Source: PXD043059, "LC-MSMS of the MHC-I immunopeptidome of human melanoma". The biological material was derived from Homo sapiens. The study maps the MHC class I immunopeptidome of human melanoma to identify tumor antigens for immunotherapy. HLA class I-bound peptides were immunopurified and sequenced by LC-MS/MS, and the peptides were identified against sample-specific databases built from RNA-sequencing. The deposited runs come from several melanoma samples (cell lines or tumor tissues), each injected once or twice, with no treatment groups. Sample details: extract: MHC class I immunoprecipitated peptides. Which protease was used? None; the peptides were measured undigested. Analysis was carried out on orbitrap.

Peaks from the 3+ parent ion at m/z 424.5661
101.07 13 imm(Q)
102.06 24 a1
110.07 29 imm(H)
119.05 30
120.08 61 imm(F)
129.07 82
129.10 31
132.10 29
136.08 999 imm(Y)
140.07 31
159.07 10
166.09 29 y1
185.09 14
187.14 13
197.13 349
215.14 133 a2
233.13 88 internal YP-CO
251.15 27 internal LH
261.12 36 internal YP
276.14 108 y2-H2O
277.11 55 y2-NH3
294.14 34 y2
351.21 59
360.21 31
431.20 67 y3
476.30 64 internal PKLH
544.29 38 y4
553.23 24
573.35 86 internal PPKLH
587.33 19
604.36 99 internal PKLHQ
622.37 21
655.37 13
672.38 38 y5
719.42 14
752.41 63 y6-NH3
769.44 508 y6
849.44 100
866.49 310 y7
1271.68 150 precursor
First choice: EIYPPKLHQF
Est. probability: 0.99
Also possible: none found
Precursor error: +4.3 ppm
Explained intensity: 78%
From protein: G1/S-specific cyclin-E1 (CCNE1, P24864)
Protein positions: 204-213
Organism: Homo sapiens
Neutral mass: 1270.676 Da
Residues whose order the peaks leave open: E1-Y3